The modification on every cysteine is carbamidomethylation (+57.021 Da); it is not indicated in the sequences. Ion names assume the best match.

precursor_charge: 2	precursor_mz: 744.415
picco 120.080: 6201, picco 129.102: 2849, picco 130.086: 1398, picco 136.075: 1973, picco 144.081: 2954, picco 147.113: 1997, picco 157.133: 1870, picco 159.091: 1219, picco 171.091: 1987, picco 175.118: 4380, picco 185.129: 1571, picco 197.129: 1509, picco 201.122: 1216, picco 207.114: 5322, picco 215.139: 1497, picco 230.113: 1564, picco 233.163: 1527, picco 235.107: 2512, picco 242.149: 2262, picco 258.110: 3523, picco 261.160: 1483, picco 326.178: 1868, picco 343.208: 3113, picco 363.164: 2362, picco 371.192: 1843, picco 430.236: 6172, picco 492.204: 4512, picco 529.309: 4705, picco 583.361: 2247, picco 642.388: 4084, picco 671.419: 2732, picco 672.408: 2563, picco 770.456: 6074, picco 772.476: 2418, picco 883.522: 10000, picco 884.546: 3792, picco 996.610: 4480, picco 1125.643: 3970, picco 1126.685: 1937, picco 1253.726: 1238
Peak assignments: 175.118 y1 | 343.208 y3 | 430.236 y4 | 529.309 y5 | 642.388 y6 | 770.456 y7 | 883.522 y8 | 996.610 y9 | 1125.643 y10 | 1253.726 y11 | 235.107 b2 | 363.164 b3 | 492.204 b4 | 326.178 y3-NH3 | 207.114 a2 | 242.149 internal LQ | 371.192 internal QEI | 120.080 immonium F
Candidate sequences:
#1 SFQEILQIVSPAR - 0.99
Elemental formula: C67H110N18O20; Intensity explained: 62%; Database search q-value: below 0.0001; Precursor neutral mass: 1486.815 Da

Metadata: Sample origin: Rattus norvegicus. Proteolytic enzyme: trypsin. Instrument for these spectra: Q Exactive.